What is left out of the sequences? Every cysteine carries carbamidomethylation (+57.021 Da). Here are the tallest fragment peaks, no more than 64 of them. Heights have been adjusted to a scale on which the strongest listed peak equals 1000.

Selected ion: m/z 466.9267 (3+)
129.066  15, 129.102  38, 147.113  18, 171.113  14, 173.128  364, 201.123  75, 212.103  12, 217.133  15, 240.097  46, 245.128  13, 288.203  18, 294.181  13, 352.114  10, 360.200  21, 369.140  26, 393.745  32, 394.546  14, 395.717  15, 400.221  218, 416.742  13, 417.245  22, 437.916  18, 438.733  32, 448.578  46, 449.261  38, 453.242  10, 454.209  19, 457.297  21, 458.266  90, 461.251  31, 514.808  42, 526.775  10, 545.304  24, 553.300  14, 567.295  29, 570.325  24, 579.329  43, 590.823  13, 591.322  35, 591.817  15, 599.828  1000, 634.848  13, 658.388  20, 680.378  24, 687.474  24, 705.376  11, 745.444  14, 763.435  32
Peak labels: y1+ +K = 147.113; y2+ +F = 294.181; y3+ +C = 454.209; y4+ +L = 567.295; y5+ +L = 680.378; y9++ = 599.828; y9+++ = 400.221; y10+++ +L = 437.916; b2+ +SL = 201.123; b6++ = 360.200; b7++ +L = 416.742; b9++ +LC = 553.300; y1-H2O+ = 129.102; a2+ = 173.128; parent-NH3+++ = 461.251; internal PRHQLL = 745.444
Candidates:
1. SLPRHQLLCFK (firm)
Monoisotopic mass: 1397.7602 Da | Precursor error: -1.4 ppm | Intensity explained: 71% | Precursor neutral mass: 1397.758 Da | Stretches of unproven order: P3-Q6

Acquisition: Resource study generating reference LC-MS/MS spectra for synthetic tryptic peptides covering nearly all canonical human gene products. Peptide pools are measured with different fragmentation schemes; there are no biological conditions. The sample: run type: standard. How were the ions fragmented? By HCD. These are synthetic peptides, not a digest.